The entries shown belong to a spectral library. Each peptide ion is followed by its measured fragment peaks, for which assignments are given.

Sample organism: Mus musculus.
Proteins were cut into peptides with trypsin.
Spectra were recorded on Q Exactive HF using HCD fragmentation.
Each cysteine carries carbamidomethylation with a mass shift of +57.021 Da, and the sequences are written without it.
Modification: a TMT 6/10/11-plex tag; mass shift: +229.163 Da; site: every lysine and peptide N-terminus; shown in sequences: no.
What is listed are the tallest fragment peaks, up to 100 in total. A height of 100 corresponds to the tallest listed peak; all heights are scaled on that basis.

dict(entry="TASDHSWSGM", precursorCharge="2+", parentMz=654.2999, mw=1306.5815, mz=np.array([1167.6378, 1152.5677, 1150.5558, 1078.5216, 1020.4873, 991.4877, 963.4659, 954.4474, 862.4153, 828.4048, 810.3951, 805.3965, 800.4106, 741.3729, 713.3785, 706.3682, 705.3662, 676.3542, 648.3599, 632.3361, 631.3376, 628.3254, 604.3138, 603.3098, 602.3900, 601.3876, 590.2810, 586.3033, 547.3108, 532.3293, 519.3165, 507.2976, 506.3139, 503.2935, 493.7487, 491.2654, 489.3600, 489.2871, 484.7431, 477.7280, 471.2762, 461.2917, 448.2429, 431.2162, 420.2477, 418.2498, 414.7059, 405.7007, 402.2549, 400.7086, 396.6952, 391.7031, 382.6978, 380.1948, 376.2757, 371.1899, 362.1846, 357.1924, 353.1247, 348.1874, 331.2178, 330.1973, 328.1980, 317.2022, 314.6662, 303.2228, 301.8844, 300.6687, 294.1118, 288.2029, 274.1185, 257.0918, 248.1806, 246.1237, 236.0664, 230.1702, 225.0982, 216.1544, 207.0875, 207.0798, 195.0919, 188.1597, 187.0868, 186.1529, 179.0927, 176.1598, 175.1190, 173.1497, 159.0917, 159.0765, 158.0925, 150.0584, 145.0609, 143.1180, 132.0809, 116.0709, 113.1158, 110.0716, 104.0532, 102.0553]), RelativeIntensity=np.array([1, 5, 6, 2, 2, 2, 1, 1, 2, 5, 3, 2, 3, 11, 6, 2, 2, 4, 1, 3, 2, 2, 100, 2, 4, 3, 1, 3, 3, 5, 2, 1, 5, 4, 1, 3, 2, 7, 3, 1, 1, 2, 3, 2, 1, 2, 17, 18, 4, 9, 2, 6, 3, 1, 5, 24, 4, 13, 1, 3, 5, 2, 1, 5, 1, 1, 3, 1, 2, 3, 6, 2, 4, 7, 2, 22, 4, 1, 2, 3, 1, 2, 2, 2, 2, 1, 9, 2, 20, 1, 3, 5, 2, 1, 3, 1, 6, 58, 2, 1]), ann=["", "", "", "", "", "", "", "", "", "b6", "b6-H2O", "", "a6", "b5", "a5", "", "", "", "", "", "", "", "b4", "", "", "", "", "b4-H2O", "", "", "", "", "", "", "", "", "", "b3", "", "", "b3-H2O", "a3", "", "", "", "", "b6++", "b6-H2O++", "b2", "", "", "", "", "", "", "b5++", "b5-H2O++", "", "", "", "b1", "", "", "", "", "a1", "", "", "y3", "", "int. SW", "", "", "int. SW-CO", "", "whole tag", "int. HS", "", "int. HS-H2O", "y2", "", "", "", "", "", "", "", "", "imm(W)", "int. AS", "", "y1", "int. SG", "", "", "", "", "imm(H)", "imm(M)", ""])
Confidence: firm, 99%